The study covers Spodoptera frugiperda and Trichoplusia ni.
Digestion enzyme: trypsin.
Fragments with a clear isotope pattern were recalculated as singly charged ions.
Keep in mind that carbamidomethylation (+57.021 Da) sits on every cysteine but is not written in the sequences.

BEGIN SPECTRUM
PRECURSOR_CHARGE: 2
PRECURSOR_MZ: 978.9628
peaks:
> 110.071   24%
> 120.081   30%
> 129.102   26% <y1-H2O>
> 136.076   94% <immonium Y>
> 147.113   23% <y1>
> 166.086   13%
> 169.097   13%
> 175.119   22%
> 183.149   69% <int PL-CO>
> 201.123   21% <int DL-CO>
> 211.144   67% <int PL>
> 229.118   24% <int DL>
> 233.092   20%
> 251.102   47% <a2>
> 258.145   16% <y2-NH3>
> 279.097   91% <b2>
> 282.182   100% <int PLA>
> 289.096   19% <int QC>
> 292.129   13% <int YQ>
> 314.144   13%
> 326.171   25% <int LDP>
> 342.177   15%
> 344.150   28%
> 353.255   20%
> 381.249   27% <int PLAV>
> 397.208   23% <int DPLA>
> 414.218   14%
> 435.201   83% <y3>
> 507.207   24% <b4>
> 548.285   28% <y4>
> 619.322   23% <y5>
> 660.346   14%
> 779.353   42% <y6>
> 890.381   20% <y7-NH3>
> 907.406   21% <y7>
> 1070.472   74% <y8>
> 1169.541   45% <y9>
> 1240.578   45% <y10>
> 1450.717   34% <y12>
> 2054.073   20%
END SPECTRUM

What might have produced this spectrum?
1. YDLDPLAVYQCAICQK (99%)

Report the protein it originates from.
[histone H3]-trimethyl-L-lysine(4) demethylase (SFRICE_006365, A0A2H1VIC5, Spodoptera frugiperda), residues 296 to 311; number of other genes with the same peptide: 1.